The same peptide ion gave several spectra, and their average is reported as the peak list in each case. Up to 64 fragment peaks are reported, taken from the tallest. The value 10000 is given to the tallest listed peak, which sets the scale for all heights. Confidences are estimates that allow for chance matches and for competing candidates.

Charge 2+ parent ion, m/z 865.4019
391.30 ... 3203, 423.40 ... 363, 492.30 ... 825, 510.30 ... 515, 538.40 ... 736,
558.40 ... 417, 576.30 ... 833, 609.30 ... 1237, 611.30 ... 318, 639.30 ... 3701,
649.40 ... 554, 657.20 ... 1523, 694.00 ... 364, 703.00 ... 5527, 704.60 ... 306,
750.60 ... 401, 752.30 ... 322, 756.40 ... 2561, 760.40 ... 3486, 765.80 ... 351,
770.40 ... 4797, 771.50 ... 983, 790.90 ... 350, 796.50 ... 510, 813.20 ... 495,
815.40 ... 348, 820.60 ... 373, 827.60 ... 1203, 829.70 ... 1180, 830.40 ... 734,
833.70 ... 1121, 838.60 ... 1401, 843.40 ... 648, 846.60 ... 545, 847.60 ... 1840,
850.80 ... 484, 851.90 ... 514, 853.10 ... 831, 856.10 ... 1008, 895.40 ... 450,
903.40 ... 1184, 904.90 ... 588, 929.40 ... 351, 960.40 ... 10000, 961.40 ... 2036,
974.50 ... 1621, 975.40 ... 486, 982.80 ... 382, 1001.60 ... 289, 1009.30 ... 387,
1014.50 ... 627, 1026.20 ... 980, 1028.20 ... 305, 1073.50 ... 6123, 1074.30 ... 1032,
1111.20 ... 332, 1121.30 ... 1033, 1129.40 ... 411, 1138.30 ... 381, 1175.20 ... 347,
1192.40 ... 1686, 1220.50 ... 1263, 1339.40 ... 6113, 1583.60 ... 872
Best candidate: Q(-17.03)VDPSFLGFM(+15.99)AM(+15.99)PFK
Certainty: 0.99
Runners-up: n/a
Chemical formula: C81H116N16O22S2
Monoisotopic mass: 1728.7892 Da
Matched intensity: 75%
Cleavages seen: 12 of 14
Source protein: Carbamoyl phosphate synthase arginine-specific large chain, mitochondrial (arg4, O94313)
Protein positions: 476-490
Stretches of unproven order: Q1-V2, P13-F14
Peak annotations: 960.40 y8, 1073.50 y9, 1339.40 b12, 703.00 y12^2, 770.40 b7, 639.30 b6-H2O, 760.40 y13^2, 391.30 y3, 756.40 y6, 961.40 y8 13C, 1192.40 b11, 974.50 b9, 657.20 b6, 1220.50 y10, 609.30 y5, 827.60 b8, 903.40 y7, 1121.30 b10, 1074.30 y9 13C, 771.50 b7 13C, 1583.60 b14, 492.30 b5-H2O, 538.40 y4, 510.30 b5, 975.40 b9 13C, 423.40 b4, 752.30 b7-H2O

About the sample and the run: The sample was taken from Schizosaccharomyces pombe. Tandem mass spectra were obtained by CID. Fragment tolerance: 0.5 m/z.